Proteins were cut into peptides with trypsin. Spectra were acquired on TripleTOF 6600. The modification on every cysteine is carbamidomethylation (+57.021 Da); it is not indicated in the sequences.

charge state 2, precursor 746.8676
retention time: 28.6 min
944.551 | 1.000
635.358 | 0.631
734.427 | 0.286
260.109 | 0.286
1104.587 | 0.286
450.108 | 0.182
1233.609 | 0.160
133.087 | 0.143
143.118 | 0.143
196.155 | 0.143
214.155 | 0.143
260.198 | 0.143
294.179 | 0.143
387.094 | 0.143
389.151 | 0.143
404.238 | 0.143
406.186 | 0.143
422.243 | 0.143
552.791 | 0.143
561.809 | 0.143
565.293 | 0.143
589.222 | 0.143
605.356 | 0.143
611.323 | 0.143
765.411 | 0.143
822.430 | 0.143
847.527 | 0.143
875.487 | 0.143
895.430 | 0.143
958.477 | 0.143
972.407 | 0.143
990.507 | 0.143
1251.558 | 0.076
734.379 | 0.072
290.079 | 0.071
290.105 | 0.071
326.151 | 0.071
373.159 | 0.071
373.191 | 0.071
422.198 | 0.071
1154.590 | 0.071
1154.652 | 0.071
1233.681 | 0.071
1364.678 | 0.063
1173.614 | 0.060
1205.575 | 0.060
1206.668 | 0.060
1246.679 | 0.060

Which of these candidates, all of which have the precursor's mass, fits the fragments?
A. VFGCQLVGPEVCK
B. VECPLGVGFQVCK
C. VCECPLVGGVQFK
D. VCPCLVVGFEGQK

Best fit: C

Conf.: 0.99
Fragment annotation: [(260.109, "b2"), (290.079, "internal-CE"), (294.179, "y2"), (389.151, "b3"), (422.243, "y3"), (552.791, "y10++"), (635.358, "y6"), (734.427, "y7"), (944.551, "y9"), (1104.587, "y10"), (1233.609, "y11")]